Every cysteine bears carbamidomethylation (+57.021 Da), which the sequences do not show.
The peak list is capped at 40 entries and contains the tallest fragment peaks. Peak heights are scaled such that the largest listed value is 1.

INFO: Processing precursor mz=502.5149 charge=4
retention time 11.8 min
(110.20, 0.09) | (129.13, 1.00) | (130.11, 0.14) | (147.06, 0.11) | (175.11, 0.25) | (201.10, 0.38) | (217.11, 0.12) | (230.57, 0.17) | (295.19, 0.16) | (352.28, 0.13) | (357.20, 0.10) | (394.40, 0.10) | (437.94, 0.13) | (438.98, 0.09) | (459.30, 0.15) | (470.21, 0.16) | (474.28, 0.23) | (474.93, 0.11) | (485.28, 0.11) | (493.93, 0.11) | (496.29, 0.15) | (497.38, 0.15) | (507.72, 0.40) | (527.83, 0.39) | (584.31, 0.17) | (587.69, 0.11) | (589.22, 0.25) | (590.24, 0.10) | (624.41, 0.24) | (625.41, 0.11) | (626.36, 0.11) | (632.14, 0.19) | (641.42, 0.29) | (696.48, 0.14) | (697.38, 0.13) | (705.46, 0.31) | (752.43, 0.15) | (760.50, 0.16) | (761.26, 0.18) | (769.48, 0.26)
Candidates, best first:
- LKDIQQNIHNVDEERR 0.99
Molecular formula: C83H139N29O29; Theoretical neutral mass: 2006.0293 Da; Precursor error: +0.6 ppm; Explained intensity: 39%; Neutral mass: 2006.030 Da; Order not fixed by the main ion series: L1-D3, N10-D12, E14-R15
Labelled peaks: y1 = 175.11; y3++ = 230.57; y4 = 589.22; y4++ = 295.19; y7++ = 459.30; y8++ = 527.83; y9++ = 584.31; y10++ = 641.42; y11++ = 705.46; y12++ = 769.48; b3 = 357.20; b4 = 470.21; y15+++ or y10-H2O++ = 632.14; Imm-H = 110.20; y4 M+1 = 590.24

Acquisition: The study's record names Drosophila melanogaster and Homo sapiens. The proteins had been digested by trypsin. The mass spectrometer was Orbitrap Fusion. Fragments were measured at unit resolution, so match them within 0.5 m/z.